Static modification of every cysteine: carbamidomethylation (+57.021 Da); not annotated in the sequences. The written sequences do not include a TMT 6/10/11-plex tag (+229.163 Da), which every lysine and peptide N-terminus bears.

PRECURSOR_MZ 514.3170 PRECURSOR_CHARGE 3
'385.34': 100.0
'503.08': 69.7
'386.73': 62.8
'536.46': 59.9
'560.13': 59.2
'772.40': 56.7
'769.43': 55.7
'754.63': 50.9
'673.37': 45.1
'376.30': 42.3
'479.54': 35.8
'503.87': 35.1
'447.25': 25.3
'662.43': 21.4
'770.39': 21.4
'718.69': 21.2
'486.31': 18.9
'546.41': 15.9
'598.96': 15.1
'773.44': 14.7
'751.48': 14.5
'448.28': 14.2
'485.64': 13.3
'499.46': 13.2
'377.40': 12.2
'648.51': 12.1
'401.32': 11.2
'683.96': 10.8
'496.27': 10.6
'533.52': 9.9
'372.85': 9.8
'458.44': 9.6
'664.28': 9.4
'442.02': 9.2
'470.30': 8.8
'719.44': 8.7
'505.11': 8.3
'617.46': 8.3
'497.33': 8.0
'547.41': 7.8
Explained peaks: 385.34 [y7^2]; 386.73 [b6^2]; 458.44 [y4]; 598.96 [b10^2]; 648.51 [b11^2]; 673.37 [b5]; 683.96 [b12^2]; 769.43 [y7]; 770.39 [y7 M+1]; 772.40 [b6]; 773.44 [b6 M+1]
Candidate: ADVTGVPTLLVAR, probability 70% or other, probability 30%

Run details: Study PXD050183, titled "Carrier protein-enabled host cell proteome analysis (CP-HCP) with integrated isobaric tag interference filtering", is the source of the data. The sample analysed here came from Escherichia coli. Sample conditions: strain: DH5-alpha; material: cell lysate digest; medium: LB broth. Protein digestion was performed with trypsin. For these measurements the instrument was Orbitrap Fusion and fragmentation was done by CID. Low-resolution MS/MS; allow 0.5 m/z on fragment masses.